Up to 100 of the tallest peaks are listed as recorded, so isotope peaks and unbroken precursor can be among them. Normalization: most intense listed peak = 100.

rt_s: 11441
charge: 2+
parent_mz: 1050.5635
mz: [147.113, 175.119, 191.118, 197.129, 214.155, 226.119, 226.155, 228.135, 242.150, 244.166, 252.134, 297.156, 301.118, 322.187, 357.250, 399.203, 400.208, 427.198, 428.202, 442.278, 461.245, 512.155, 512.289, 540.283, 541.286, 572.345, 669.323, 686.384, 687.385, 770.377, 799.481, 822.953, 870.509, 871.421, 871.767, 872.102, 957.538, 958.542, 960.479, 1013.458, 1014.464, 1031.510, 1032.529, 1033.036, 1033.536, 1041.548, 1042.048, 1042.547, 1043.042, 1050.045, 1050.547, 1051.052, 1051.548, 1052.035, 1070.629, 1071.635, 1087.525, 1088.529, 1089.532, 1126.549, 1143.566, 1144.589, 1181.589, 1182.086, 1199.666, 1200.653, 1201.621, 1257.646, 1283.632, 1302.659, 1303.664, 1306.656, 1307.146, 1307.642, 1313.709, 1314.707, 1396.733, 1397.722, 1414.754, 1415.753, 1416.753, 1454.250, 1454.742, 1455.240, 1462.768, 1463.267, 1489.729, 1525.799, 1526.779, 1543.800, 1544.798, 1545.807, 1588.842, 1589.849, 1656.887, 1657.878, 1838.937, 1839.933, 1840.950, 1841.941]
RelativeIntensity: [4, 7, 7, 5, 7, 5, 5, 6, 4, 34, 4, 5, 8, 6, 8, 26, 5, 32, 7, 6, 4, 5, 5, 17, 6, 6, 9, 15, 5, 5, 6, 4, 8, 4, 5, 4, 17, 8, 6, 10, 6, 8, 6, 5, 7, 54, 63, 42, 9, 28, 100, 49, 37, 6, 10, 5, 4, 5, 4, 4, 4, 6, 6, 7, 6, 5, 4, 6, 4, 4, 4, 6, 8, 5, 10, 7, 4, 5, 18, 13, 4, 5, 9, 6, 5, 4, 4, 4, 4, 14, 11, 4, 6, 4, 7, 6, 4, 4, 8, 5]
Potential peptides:
* QPAFLETNELSAINSQLPK	highly likely, 90%
PTMs: none; Monoisotopic mass: 2099.0899 Da; Precursor mass error: +10.7 ppm; Intensity explained: 53%; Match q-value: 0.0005; Order taken from the database: Q1-P2, A12-I13, S15-Q16
Fragment matches:
  1042.048 precursor-H2O^2+ M+1
  1041.548 precursor-H2O^2+
  1042.547 precursor-H2O^2+ M+2
  244.166 y2
  427.198 b4-NH3
  1414.754 y13
  957.538 y9
  540.283 b5-NH3
  686.384 y6
  1543.800 y14
  1415.753 y13 M+1
  1544.798 y14 M+1
  1013.458 b9-NH3
  1313.709 y12
  1070.629 y10
  1043.042 precursor-H2O^2+ M+3
  669.323 b6-NH3
  958.542 y9 M+1
  870.509 y8
  357.250 y3
  1840.950 b17-H2O M+2
  1314.707 y12 M+1
  214.155 internal QL-CO
  1656.887 y15
  428.202 b4-NH3 M+1
  228.135 internal IN
  1199.666 y11
  572.345 y5
  1657.878 y15 M+1
  1014.464 b9-NH3 M+1
  541.286 b5-NH3 M+1
  1841.941 b17-H2O M+3
  1071.635 y10 M+1
  687.385 y6 M+1
  226.155 y2-H2O
  770.377 b7-NH3
  226.119 b2
  297.156 b3
  147.113 y1
  1416.753 y13 M+2
  1545.807 y14 M+2
  1283.632 b12-H2O
  1839.933 b17-H2O M+1
  1526.779 y14-NH3
  1126.549 b10-NH3
  1838.937 b17-H2O
  1143.566 b10
  242.150 internal QL
  1525.799 y14-H2O

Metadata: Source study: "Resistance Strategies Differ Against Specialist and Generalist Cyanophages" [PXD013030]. Sample conditions: organism: Synechococcus; treatment: cyanophage infection. Protein digestion was performed with trypsin. Recorded with HCD fragmentation (instrument: Q Exactive).